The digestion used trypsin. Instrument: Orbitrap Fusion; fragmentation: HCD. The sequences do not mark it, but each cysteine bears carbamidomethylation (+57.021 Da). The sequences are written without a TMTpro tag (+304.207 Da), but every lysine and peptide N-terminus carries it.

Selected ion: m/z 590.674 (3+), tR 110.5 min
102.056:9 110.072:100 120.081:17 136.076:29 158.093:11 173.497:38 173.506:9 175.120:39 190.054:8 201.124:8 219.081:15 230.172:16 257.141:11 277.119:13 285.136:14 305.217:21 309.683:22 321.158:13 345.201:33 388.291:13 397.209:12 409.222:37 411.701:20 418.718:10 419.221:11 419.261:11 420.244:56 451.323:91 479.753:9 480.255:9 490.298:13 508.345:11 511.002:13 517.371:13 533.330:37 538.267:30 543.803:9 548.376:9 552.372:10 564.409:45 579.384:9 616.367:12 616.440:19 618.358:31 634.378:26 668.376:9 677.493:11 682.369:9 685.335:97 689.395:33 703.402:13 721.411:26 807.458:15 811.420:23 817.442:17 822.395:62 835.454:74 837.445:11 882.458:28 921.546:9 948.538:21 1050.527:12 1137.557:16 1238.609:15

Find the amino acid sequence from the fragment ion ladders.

In neutral form, the 3+ precursor at m/z 590.674 has a mass of 1769.000 Da.

In the y series, reading runs from the C-terminus and begins at water plus a proton (19.018):
y1 451.323: +432.305 = K(+304.21)
y2 564.409: +113.086 = L/I
y3 677.493: +113.084 = L/I
End of the y ladder to MH+: 1092.51 = a gap that this step does not resolve

b series, N-terminal residue first, counted from a proton (1.007):
b1 419.261: +418.254 = N with the terminal +304.21
b2 490.298: +71.037 = A
b3 618.358: +128.060 = Q
b4 689.395: +71.037 = A

Given the precursor mass, the b ion at 689.395 and the y ion at 677.493 break bonds that are 404.13 apart: a gap that this step does not resolve

Together the steps give NAQA[gap 404.13]LLK, with each open stretch written as its mass. L is written for L/I.

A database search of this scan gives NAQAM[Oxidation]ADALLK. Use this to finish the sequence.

404.13: M[Oxidation]ADA, 404.137 by calculation
Calculated mass 1769.000 Da; observed 1769.000 Da.

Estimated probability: 99%
Matched peaks: 305.22: intact tag; 419.26: b(1)+; 451.32: y(1)+; 490.30: b(2)+; 564.41: y(2)+; 618.36: b(3)+; 677.49: y(3)+; 689.40: b(4)+
Probably co-isolated: DITSNIHFEAYR (3+), giving 175.12: y(1)+; 409.22: y(3)+; 533.33: b(2)+; 538.27: y(4)+; 634.38: b(3)+; 685.34: y(5)+; 721.41: b(4)+; 822.40: y(6)+; 835.45: b(5)+; 948.54: b(6)+